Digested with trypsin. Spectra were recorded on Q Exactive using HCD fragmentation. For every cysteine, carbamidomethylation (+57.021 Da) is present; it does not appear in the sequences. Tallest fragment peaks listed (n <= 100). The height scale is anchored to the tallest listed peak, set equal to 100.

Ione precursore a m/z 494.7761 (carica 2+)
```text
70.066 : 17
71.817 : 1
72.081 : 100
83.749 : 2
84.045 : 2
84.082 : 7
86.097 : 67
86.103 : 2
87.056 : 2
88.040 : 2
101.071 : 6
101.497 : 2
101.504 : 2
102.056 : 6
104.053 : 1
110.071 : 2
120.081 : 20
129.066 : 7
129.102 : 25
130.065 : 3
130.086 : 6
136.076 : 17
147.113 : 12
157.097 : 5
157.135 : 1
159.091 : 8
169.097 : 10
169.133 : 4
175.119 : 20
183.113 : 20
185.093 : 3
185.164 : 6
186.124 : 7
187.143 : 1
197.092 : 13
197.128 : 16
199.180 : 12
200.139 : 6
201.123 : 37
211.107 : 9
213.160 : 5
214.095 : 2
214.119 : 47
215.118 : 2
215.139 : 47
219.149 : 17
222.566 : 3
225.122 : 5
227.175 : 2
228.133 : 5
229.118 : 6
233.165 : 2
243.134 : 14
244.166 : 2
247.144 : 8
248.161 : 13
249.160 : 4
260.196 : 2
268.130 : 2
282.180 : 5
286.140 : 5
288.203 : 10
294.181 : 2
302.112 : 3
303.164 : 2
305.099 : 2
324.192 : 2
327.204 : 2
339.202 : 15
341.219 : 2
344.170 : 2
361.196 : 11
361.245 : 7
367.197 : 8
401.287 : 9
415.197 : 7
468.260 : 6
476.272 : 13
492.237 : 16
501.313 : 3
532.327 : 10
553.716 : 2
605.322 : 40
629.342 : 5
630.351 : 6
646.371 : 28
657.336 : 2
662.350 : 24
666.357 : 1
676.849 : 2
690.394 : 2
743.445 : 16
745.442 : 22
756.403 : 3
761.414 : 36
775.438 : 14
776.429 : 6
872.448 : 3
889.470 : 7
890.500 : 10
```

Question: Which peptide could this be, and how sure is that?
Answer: VNIWDITK
How sure: 99%
Alternative assignments: nothing close

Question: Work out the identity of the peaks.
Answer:
* 72.081 = imm. V
* 84.082 = imm. K-NH3
* 86.097 = imm. L/I
* 87.056 = imm. N
* 88.040 = imm. D
* 129.102 = y1-H2O
* 130.086 = y1-NH3
* 147.113 = y1
* 159.091 = imm. W
* 186.124 = a2
* 197.092 = b2-NH3
* 214.119 = b2
* 248.161 = y2
* 327.204 = b3
* 361.245 = y3
* 415.197 = internal-IWD
* 476.272 = y4
* 662.350 = y5
* 775.438 = y6
* 872.448 = y7-NH3
* 889.470 = y7

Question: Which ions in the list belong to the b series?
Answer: b2 and b3.

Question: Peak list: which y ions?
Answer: y1, y2, y3, y4, y5, y6 and y7.

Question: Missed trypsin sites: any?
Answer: None.